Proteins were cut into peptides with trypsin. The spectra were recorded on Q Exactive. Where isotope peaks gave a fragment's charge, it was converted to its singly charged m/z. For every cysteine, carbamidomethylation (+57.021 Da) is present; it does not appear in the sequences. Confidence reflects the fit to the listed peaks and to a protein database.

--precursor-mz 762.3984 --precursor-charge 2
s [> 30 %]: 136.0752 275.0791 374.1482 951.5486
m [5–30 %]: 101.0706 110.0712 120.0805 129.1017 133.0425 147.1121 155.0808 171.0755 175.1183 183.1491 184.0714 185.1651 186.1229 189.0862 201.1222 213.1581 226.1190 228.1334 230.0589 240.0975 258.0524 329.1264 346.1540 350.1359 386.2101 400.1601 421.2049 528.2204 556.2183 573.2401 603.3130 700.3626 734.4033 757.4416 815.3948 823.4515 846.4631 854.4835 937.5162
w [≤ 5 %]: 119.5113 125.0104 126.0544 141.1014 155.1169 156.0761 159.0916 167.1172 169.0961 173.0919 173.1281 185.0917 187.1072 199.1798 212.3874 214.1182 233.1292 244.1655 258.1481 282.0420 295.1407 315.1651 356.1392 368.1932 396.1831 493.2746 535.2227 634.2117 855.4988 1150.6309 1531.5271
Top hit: CNVAGAPPPESLLAK
ID confidence: 90%
Elemental formula: C66H110N18O21S; Matched intensity: 52%; Cleavages seen: 6 of 14; Precursor neutral mass: 1522.782 Da
Annotated peaks: [(129.1017, "y1-H2O"), (133.0425, "a1"), (141.1014, "int(AP-CO)"), (147.1121, "y1"), (169.0961, "int(AP)"), (186.1229, "int(NV-CO)"), (201.1222, "y2-NH3"), (214.1182, "int(NV)"), (226.1190, "int(GAP)"), (228.1334, "int(VAG)"), (258.0524, "b2-NH3"), (275.0791, "b2"), (346.1540, "a3"), (356.1392, "b3-H2O"), (374.1482, "b3"), (421.2049, "int(PPPE)"), (556.2183, "b6-NH3"), (573.2401, "b6"), (757.4416, "y7"), (854.4835, "y8"), (951.5486, "y9"), (1150.6309, "y12")]